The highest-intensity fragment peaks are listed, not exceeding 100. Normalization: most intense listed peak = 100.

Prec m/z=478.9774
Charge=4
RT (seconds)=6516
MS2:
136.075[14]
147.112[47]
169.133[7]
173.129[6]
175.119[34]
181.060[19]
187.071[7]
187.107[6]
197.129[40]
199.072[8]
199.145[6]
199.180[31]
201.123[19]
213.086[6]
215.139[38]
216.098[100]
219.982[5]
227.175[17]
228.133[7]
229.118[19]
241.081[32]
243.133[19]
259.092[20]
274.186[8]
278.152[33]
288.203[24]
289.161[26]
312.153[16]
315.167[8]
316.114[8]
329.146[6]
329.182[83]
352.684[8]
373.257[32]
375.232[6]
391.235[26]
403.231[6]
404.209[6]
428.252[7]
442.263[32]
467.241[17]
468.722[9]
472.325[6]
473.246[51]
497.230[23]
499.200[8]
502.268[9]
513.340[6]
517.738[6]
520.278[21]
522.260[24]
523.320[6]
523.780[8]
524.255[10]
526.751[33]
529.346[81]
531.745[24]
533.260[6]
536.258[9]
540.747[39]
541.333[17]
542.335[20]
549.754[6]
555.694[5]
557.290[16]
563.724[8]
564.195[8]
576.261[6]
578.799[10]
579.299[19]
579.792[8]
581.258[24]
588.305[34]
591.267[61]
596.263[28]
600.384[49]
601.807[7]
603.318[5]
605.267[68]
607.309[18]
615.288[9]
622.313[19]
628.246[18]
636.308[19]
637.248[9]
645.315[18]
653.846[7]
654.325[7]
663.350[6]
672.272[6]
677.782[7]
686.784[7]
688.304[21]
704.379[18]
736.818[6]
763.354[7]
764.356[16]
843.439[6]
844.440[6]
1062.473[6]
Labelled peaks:
y1 147.112
y2 278.152
y3 391.235
y4 520.278
y5 607.309
y6(2+) 352.684
y11(2+) 637.248
y12(2+) 686.784
b2 216.098
b3 329.182
b4 442.263
b5 541.333
y4-H2O 502.268
y11-H2O(2+) 628.246
y12-H2O(2+) 677.782
b2-NH3 199.072
b3-NH3 312.153
b5-H2O 523.320
b10-H2O 1062.473
a5 513.340
Match: SQLIVVEEGSEPSELMK + a calcium ion in place of two protons (+37.947 Da) (site open)
Match probability: 0.90
Protein: Scinderin (Scin, Q60604) | Position in protein: 206-222 | Organism: Mus musculus

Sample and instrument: In terms of species, the sample is from Mus musculus. Sample conditions: strain: Pkd1 flox/flox; Pax8rtTA; TetOCre; material: primary kidney cell culture; extract: anti-Anks3 immunoprecipitate, 75 kDa gel band. Protein cleavage by trypsin. The mass spectrometer used for acquisition was Q Exactive Plus.